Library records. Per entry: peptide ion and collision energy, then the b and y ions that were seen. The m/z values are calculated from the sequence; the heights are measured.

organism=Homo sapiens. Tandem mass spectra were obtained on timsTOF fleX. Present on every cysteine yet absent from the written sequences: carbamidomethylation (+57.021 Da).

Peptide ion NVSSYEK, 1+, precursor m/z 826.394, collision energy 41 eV
• (439.219) 79 y3
• (526.251) 100 y4
• (613.283) 74 y5
• (680.289) 68 b6
• (712.351) 63 y6

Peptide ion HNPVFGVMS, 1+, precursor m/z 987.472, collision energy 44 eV
• (448.230) 46 b4
• (595.299) 75 b5
• (736.370) 68 y7
• (751.389) 54 b7
• (850.413) 9 y8
• (882.429) 100 b8

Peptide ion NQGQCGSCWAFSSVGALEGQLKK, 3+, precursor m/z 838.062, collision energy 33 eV
• (243.109) 9 b2
• (300.130) 54 b3
• (428.189) 40 b4
• (472.282) 67 y9^2
• (565.332) 100 y11^2
• (608.848) 83 y12^2
• (682.383) 60 y13^2
• (702.414) 40 y6
• (886.536) 38 y8
• (943.557) 57 y9
• (962.983) 67 y18^2
• (1042.625) 51 y10
• (1042.998) 65 y19^2
• (1107.028) 82 y20^2
• (1129.658) 8 y11
• (1135.538) 73 y21^2
• (1149.420) 46 b10
• (1363.758) 40 y13
• (1383.521) 20 b12

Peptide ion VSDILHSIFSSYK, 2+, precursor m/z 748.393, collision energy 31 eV
• (302.135) 73 b3
• (397.208) 54 y3
• (415.219) 66 b4
• (484.240) 62 y4
• (528.303) 65 b5
• (631.309) 41 y5
• (831.425) 100 y7
• (968.484) 65 y8
• (1081.568) 11 y9
• (1099.578) 14 b10